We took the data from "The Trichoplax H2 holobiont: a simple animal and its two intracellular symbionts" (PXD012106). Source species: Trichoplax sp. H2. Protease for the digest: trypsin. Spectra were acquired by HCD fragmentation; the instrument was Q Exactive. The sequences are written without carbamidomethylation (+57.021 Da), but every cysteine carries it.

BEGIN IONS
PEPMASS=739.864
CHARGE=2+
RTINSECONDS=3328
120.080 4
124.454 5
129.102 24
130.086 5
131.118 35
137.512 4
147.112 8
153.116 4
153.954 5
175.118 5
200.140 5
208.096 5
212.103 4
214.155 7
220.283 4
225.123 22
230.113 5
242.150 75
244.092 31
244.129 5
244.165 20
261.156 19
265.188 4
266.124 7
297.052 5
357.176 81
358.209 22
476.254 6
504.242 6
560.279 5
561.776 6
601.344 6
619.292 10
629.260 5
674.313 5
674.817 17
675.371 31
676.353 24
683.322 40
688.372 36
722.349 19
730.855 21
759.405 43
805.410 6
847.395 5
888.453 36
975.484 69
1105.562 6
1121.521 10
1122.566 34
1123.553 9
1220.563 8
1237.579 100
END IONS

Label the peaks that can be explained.
y1+ 147.112, y2+ 261.156, y3+ 358.209, y5+ 601.344, y6+ 688.372, y7+ 759.405, y8+ 888.453, y9+ 975.484, y10++ 561.776, y11+ 1237.579, y11++ 619.292, y12++ 683.322, b2+ 242.150, b3+ 357.176, b4+ 504.242, b10+ 1121.521, y1-H2O+ 129.102, y1-NH3+ 130.086, y2-NH3+ 244.129, y11-NH3+ 1220.563, y12-H2O++ 674.313, b2-NH3+ 225.123, a2+ 214.155, prec-H2O++ 730.855, internal PN 212.103, internal QD 244.092, imm(F) 120.080

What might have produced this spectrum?
IQDFSEASSRPNK
Posterior probability: 0.99

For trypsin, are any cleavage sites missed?
The peptide contains none.

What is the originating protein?
SH3 domain-containing protein (TRIADDRAFT_55897, B3RW62, Trichoplax adhaerens), residues 933 to 945.

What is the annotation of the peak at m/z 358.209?
The signal at m/z 358.209 is annotated y3+: the last 3 residues (PNK), charge 1+.

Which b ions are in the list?
b2, b3, b4 and b10.